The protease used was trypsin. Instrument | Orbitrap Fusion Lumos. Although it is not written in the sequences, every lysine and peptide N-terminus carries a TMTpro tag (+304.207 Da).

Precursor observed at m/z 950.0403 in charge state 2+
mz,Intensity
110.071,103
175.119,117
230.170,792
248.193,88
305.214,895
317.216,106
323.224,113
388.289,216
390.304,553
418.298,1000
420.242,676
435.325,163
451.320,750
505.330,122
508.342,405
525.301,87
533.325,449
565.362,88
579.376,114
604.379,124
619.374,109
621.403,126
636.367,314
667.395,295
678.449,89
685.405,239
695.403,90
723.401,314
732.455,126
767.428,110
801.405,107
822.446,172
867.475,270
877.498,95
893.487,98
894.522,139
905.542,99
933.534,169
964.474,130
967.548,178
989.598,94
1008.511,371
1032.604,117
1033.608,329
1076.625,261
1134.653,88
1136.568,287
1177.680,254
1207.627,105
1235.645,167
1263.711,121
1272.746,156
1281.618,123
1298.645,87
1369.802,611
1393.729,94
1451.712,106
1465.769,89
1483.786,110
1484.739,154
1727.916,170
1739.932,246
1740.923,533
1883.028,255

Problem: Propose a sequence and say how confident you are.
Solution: {"IW[Dioxidation]SPLVTEEGK": 0.90}

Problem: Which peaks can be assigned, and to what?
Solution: 305.214 whole tag | 390.304 a1 | 418.298 b1 | 451.320 y1 | 508.342 y2 | 619.374 y3-H2O | 636.367 b2 | 695.403 a3 | 723.401 b3 | 867.475 y5 | 905.542 a5 | 933.534 b5 | 1032.604 b6 | 1263.711 y9

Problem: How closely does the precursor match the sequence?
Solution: Calculated m/z: 950.0396; error: +0.7 ppm.